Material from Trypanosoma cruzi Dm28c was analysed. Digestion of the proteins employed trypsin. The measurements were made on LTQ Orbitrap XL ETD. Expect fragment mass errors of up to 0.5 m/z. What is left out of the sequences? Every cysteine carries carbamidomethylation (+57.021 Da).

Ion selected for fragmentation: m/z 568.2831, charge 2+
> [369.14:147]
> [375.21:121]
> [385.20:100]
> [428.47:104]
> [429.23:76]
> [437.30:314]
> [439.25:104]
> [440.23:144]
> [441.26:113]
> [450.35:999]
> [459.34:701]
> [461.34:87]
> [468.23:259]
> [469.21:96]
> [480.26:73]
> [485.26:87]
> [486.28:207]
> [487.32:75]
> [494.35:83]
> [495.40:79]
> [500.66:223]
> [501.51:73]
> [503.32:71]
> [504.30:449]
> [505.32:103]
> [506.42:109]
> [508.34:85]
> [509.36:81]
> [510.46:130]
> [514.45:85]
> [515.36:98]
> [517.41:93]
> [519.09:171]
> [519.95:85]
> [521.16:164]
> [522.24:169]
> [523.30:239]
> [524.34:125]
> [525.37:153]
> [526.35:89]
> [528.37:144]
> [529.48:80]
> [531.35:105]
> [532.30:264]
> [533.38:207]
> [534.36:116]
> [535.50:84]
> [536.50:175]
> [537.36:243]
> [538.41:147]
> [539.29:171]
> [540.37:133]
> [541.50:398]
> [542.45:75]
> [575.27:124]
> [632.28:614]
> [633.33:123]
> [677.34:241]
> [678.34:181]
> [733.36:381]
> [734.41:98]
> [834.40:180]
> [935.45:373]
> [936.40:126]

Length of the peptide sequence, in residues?
It has 11 residues.

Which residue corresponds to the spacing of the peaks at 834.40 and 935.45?
Gap 101.05: threonine (T), residue mass 101.05.

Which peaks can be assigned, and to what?
y3 = 375.21; y5 = 575.27; y6 = 632.28; y7 = 733.36; y8 = 834.40; y9 = 935.45; y9++ = 468.23; b4-H2O = 385.20; b5-H2O or y4-H2O = 486.28; b5 or y4 = 504.30; y6 isotope = 633.33; y7 isotope = 734.41; y9 isotope = 936.40

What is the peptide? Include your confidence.
VTTTTGAEAER 99%

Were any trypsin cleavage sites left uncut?
None were missed.

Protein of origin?
Kinesin (TCDM_07969, V5B8X9), residues 424 to 434.

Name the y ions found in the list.
y3, y5, y6, y7, y8 and y9.